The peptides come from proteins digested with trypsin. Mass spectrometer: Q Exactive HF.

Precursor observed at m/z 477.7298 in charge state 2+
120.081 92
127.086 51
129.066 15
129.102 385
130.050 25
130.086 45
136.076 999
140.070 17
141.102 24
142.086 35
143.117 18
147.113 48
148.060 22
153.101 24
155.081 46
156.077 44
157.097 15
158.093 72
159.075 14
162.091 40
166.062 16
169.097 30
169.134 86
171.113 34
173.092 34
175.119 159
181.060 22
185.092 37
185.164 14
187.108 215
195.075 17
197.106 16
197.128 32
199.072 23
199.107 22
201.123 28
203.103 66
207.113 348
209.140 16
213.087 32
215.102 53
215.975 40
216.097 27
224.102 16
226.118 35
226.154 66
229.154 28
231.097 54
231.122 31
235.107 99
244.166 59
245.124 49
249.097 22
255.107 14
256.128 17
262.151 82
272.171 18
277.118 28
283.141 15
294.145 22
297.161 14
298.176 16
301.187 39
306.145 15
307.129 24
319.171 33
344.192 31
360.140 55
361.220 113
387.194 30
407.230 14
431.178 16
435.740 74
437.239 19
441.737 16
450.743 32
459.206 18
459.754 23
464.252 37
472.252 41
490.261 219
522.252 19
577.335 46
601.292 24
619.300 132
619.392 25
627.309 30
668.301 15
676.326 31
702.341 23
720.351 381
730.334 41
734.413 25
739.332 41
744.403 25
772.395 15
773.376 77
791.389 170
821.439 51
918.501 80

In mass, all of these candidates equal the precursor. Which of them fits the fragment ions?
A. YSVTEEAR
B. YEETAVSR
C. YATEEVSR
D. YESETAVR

C, peptide YATEEVSR. The number of matched b and y ions is 2 for A, 4 for B, 8 for C and 2 for D.

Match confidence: very high, 99%
Ion assignments: 136.076 [immonium Y] | 155.081 [int AT-H2O] | 158.093 [y1-NH3] | 169.097 [int VS-H2O] | 173.092 [int AT] | 175.119 [y1] | 187.108 [int VS] | 203.103 [int TE-CO] | 207.113 [a2] | 213.087 [int TE-H2O] | 231.097 [int TE] | 235.107 [b2] | 245.124 [y2-NH3] | 262.151 [y2] | 344.192 [y3-NH3] | 360.140 [int TEE] | 361.220 [y3] | 387.194 [y7-H2O^2] | 431.178 [int ATEE] | 459.206 [int TEEV] | 472.252 [y4-H2O] | 490.261 [y4] | 601.292 [y5-H2O] | 619.300 [y5] | 702.341 [y6-H2O] | 720.351 [y6] | 773.376 [y7-H2O] | 791.389 [y7]